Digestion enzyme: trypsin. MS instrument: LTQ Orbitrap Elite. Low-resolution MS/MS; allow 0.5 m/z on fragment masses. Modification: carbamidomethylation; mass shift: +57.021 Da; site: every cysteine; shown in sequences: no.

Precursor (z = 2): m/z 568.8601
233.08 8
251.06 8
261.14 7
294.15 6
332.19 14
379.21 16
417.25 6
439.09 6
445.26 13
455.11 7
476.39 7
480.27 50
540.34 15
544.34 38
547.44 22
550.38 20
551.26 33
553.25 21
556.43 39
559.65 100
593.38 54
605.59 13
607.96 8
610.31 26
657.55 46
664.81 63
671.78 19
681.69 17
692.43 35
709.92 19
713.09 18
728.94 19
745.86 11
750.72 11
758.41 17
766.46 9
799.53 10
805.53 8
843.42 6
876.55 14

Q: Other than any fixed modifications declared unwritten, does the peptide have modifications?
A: Yes: a heavy SILAC label on R10.

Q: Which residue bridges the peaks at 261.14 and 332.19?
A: The spacing of 71.05 matches alanine (A), whose residue mass is 71.04.

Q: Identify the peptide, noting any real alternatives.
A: LFALVLTPTR[+6.0201]
Estimated probability: 99%

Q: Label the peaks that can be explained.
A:
* 379.21 = y3
* 480.27 = y4
* 593.38 = y5
* 692.43 = y6
* 805.53 = y7
* 876.55 = y8
* 439.09 = y8^2
* 261.14 = b2
* 332.19 = b3
* 445.26 = b4
* 544.34 = b5
* 657.55 = b6
* 758.41 = b7
* 233.08 = a2
* 417.25 = a4
* 559.65 = parent-18^2

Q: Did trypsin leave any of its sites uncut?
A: None present.

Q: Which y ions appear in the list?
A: y3, y4, y5, y6, y7 and y8.